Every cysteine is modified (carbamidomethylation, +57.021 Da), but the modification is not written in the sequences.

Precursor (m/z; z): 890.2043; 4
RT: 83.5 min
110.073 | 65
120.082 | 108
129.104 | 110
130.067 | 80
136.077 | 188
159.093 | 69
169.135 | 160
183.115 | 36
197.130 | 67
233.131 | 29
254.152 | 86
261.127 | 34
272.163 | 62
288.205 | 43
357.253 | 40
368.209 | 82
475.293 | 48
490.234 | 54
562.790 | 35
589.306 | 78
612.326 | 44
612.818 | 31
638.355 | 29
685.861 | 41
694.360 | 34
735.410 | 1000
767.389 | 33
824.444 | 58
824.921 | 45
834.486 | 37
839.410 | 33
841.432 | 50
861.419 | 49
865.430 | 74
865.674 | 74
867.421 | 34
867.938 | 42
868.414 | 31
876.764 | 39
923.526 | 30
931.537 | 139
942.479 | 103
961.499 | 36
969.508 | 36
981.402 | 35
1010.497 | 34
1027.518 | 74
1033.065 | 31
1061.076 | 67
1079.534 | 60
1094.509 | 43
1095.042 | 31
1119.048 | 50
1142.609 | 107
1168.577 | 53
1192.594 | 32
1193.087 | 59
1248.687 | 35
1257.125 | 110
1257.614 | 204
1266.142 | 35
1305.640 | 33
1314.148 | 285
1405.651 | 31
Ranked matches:
1. YKLDKESYPVFYLFRDGDFENPVPYTGAVK (90%)
Molecular formula: C169H241N37O48
Error: +9.2 ppm
Share of listed intensity explained: 65%
Cleavages seen: 13 of 29
Protein: Endoplasmic reticulum resident protein 29 (ERP29, P30040)
Residues: 108-137
Protein's organism: Homo sapiens
Measured neutral mass: 3556.788 Da
Interpreted peaks: y5 at 475.293; y6 at 638.355; y7 at 735.410; y7++ at 368.209; y8 at 834.486; y9 at 931.537; y22++ at 1266.142; b8 at 1027.518; b9++ at 562.790; b10++ at 612.326; b11++ at 685.861; b12++ at 767.389; b18++ at 1119.048; b19++ at 1192.594; b20++ at 1257.125; b21++ at 1314.148; y1-H2O at 129.104; y22-NH3++ at 1257.614; b8-NH3 at 1010.497; b21-NH3++ at 1305.640; int PV-CO at 169.135; int PV at 197.130; int YP-CO at 233.131; int YP at 261.127; int PYTGA at 490.234; int PYTGAV at 589.306; imm F at 120.082; imm Y at 136.077; b19++ iso1 at 1193.087

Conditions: Sample source (organism): Homo sapiens. Sample details: extract: whole proteome; method: triplex SILAC (light/medium/heavy), basic reversed-phase fractionation, Q Exactive; silac mix: light lenalidomide 1 uM, medium lenalidomide 10 uM, heavy DMSO; fraction: 03. Cleaved with trypsin. The technique used to fragment the peptides was HCD.